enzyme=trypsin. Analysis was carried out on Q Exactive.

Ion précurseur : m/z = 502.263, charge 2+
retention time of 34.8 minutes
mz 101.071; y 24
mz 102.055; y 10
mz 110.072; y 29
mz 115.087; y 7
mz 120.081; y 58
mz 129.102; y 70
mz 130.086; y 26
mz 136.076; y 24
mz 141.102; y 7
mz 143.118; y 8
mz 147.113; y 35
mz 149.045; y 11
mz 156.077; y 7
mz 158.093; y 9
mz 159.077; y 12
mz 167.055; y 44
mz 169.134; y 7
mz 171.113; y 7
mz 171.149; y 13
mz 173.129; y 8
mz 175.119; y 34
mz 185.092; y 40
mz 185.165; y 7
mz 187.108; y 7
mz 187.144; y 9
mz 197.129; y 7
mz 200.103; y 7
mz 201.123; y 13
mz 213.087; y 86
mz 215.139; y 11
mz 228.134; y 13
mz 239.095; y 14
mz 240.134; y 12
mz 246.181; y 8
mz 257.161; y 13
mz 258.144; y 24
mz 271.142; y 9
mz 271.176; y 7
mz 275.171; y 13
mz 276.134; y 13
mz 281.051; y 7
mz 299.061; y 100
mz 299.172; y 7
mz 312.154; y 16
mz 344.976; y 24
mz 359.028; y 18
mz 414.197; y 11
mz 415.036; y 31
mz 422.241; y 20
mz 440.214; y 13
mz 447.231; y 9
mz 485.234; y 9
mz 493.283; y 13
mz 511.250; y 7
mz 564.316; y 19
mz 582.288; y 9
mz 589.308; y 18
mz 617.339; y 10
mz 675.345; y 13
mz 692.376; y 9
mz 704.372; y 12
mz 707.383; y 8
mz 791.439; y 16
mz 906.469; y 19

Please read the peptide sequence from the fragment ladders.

Precursor record: m/z 502.263 | charge 2+ | neutral mass 1002.511 Da.

y ions read from the C-terminal end; the starting point is water plus a proton (19.018):
y1 147.113: +128.095 = K
y2 275.171: +128.058 = Q
y3 422.241: +147.070 = F
y4 493.283: +71.042 = A
y5 564.316: +71.033 = A
y6 692.376: +128.060 = Q
y7 791.439: +99.063 = V
y8 906.469: +115.030 = D
Remainder from the last y ion to MH+: 97.05 = P

b series, read from the N-terminus, starting from a proton (1.007):
b2 213.087: +212.080 = a gap, perhaps D + P
b3 312.154: +99.067 = V
b4 440.214: +128.060 = Q
b5 511.250: +71.036 = A
b6 582.288: +71.038 = A
Last b -> MH+ - H2O (whole peptide): 403.22 = an unread stretch

The peptide PDVQAAFQK is the match, with a theoretical mass of 1002.513 Da.

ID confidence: 0.99
Matched peaks:
213.087	b(2)
129.102	y(1)-H2O
120.081	imm(F)
185.092	a(2)
147.113	y(1)
130.086	y(1)-NH3
258.144	y(2)-NH3
101.071	imm(Q)
422.241	y(3)
564.316	y(5)
906.469	y(8)
791.439	y(7)
312.154	b(3)
675.345	y(6)-NH3
275.171	y(2)
493.283	y(4)
257.161	y(2)-H2O
440.214	b(4)
414.197	int. DVQA
692.376	y(6)
271.142	int. QAA
582.288	b(6)
511.250	b(5)
299.172	int. VQA